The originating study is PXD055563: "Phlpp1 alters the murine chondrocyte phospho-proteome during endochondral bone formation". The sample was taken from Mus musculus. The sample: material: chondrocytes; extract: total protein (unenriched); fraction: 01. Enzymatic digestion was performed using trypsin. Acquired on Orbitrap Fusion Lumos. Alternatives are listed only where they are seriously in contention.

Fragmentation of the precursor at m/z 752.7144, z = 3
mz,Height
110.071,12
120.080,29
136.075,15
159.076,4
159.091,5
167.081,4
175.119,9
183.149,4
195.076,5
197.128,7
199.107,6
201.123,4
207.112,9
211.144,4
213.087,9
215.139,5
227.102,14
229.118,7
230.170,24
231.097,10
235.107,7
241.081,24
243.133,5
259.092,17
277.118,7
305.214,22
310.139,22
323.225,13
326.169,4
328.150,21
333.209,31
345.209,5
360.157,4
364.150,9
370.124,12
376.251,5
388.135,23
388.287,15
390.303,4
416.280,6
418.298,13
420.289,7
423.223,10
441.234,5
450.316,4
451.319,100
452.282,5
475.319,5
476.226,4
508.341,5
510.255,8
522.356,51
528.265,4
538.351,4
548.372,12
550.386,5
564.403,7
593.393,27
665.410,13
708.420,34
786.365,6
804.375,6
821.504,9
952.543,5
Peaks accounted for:
y1	451.319
y2	522.356
y3	593.393
y4	708.420
y5	821.504
y6	952.543
b2	259.092
b3	388.135
b2-H2O	241.081
b3-H2O	370.124
a2	231.097
internal IP-CO	183.149
internal TI-H2O	197.128
internal PE-CO	199.107
internal IS	201.123
internal SF-CO	207.112
internal IP	211.144
internal TI	215.139
internal PE	227.102
internal LD	229.118
internal SF	235.107
internal EI	243.133
internal FE	277.118
internal PET-H2O	310.139
internal PET	328.150
internal MLD	360.157
internal SFE	364.150
internal IPET	441.234
internal PETIS	528.265
imm F	120.080
whole tag	305.214
First choice: EEEIPETISFEMLDAAK[TMTpro]
Estimated confidence: firm, 99%
Next best: -
Modifications: a TMTpro tag on K17
Molecular formula: C93[13C]7H159N19[15N]2O35S
Monoisotopic mass: 2255.1204 Da
Mass error: +0.4 ppm
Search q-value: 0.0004
Organism: Mus musculus
Order not shown by the fragments: I4-E11